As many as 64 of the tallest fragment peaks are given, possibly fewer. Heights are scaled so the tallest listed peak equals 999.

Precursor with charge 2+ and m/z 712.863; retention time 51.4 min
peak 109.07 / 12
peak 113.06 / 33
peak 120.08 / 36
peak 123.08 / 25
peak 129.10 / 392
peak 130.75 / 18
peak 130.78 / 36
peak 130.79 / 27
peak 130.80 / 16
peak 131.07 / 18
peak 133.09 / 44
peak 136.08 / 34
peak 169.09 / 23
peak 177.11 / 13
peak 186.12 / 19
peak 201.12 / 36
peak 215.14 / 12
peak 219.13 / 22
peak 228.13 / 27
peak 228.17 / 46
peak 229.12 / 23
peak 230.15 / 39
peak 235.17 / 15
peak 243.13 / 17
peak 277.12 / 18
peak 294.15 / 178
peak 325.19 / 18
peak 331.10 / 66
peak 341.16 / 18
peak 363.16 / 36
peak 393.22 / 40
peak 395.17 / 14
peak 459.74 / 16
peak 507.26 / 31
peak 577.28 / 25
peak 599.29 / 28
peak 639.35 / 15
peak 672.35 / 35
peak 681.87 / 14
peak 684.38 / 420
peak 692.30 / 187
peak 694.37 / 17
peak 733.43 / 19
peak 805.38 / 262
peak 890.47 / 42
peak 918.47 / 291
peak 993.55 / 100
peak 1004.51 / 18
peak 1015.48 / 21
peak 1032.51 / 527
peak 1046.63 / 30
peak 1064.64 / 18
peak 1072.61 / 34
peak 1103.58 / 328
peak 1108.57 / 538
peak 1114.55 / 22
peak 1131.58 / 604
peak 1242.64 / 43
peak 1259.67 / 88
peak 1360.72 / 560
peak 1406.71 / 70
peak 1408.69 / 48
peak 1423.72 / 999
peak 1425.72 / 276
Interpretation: REYQDLLNVKM[Oxidation]
Assignment confidence: confident, 99%
Other contenders: none found
PTMs: oxidation on M11
Elemental formula: C61H101N17O20S
Calculated monoisotopic mass: 1423.7130 Da
Bonds covered: 7 of 10
Precursor neutral mass: 1423.711 Da
Interpreted peaks: 294.15 -> y2 | 393.22 -> y3 | 507.26 -> y4 | 733.43 -> y6 | 577.28 -> b4 | 692.30 -> b5 | 805.38 -> b6 | 918.47 -> b7 | 459.74 -> b7++ | 1032.51 -> b8 | 1131.58 -> b9 | 1259.67 -> b10 | 230.15 -> y2-CH4SO | 277.12 -> y2-NH3 | 1015.48 -> b8-NH3 | 1114.55 -> b9-NH3 | 1242.64 -> b10-NH3 | 890.47 -> a7 | 1004.51 -> a8 | 1103.58 -> a9 | 136.08 -> Imm-Y

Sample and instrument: Species sampled: Homo sapiens. Sample conditions: material: lung tumor tissue; clinical group: non-small cell lung carcinoma; extract: MHC class I immunoprecipitation (W6/32), eluted peptides. Was there a digestion step? No, the peptides were measured without protease treatment. Data were collected on orbitrap.